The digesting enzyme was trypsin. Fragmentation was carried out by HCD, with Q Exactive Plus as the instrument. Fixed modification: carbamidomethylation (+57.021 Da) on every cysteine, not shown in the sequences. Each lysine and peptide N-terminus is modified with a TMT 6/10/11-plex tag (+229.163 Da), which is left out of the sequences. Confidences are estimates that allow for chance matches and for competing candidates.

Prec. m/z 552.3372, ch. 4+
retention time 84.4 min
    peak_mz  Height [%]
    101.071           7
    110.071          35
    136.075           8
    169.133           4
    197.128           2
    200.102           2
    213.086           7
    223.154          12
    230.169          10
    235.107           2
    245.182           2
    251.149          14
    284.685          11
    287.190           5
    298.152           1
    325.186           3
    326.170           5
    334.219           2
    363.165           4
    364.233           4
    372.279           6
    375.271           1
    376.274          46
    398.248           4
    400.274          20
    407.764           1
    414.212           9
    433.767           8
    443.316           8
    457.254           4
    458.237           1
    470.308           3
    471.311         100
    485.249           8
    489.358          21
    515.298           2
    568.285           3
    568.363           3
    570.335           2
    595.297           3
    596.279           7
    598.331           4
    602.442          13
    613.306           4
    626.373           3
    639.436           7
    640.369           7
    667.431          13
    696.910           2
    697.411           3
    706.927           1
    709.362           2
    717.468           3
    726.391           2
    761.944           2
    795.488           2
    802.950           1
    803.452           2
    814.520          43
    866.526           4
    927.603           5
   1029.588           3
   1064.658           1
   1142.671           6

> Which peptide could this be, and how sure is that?
GLAPVQAYLHIPDIIK [very high]

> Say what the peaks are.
{"376.27": "y1 +K", "489.36": "y2 +I", "245.18": "y2++", "602.44": "y3 +I", "717.47": "y4 +D", "814.52": "y5 +P", "407.76": "y5++", "927.60": "y6 +I", "1064.66": "y7 +H", "287.19": "b1 +G", "400.27": "b2 +L", "471.31": "b3 +A", "568.36": "b4 +P", "667.43": "b5 +V", "795.49": "b6 +Q", "866.53": "b7 +A", "1029.59": "b8 +Y", "1142.67": "b9 +L", "640.37": "b10++ +H", "696.91": "b11++ +I", "802.95": "b13++ +PD", "761.94": "y11-NH3++", "372.28": "a2", "443.32": "a3", "639.44": "a5", "169.13": "int PV-CO", "197.13": "int PV", "200.10": "int QA", "213.09": "int PD", "223.15": "int LH-CO", "235.11": "int AY", "251.15": "int LH", "325.19": "int PVQ", "326.17": "int IPD", "363.17": "int QAY", "364.23": "int LHI", "414.21": "int YLH", "485.25": "int AYLH", "101.07": "Imm-Q", "110.07": "Imm-H", "136.08": "Imm-Y", "230.17": "whole tag", "697.41": "b11++ iso1", "803.45": "b13++ iso1"}

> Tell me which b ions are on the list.
b1, b2, b3, b4, b5, b6, b7, b8, b9, b10, b11 and b13.